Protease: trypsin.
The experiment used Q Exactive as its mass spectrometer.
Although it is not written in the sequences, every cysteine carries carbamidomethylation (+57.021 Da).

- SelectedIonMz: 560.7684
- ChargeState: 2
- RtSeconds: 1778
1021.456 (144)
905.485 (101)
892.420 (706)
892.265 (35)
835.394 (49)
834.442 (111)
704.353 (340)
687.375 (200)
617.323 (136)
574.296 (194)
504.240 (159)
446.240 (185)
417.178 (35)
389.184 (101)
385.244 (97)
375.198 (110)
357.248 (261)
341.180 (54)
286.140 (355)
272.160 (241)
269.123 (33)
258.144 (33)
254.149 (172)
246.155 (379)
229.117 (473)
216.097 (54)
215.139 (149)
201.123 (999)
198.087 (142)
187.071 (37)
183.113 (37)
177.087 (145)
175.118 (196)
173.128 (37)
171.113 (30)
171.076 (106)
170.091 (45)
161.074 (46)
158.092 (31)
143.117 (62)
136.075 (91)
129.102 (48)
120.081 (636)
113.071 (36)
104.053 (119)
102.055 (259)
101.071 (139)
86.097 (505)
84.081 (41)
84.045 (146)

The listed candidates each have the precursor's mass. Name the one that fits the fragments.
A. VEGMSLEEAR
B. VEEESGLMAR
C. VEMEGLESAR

A. The b and y ion matches total 12 for A, 5 for B and 5 for C.

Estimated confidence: 99%
Annotated peaks: {"84.045": "immonium E-H2O", "86.097": "immonium L/I", "102.055": "immonium E", "104.053": "immonium M", "158.092": "y1-NH3", "175.118": "y1", "187.071": "internal EG", "201.123": "a2", "229.117": "b2", "246.155": "y2", "258.144": "a3", "286.140": "b3", "375.198": "y3", "389.184": "a4", "417.178": "b4", "504.240": "y4", "617.323": "y5", "704.353": "y6", "835.394": "y7", "892.420": "y8", "1021.456": "y9"}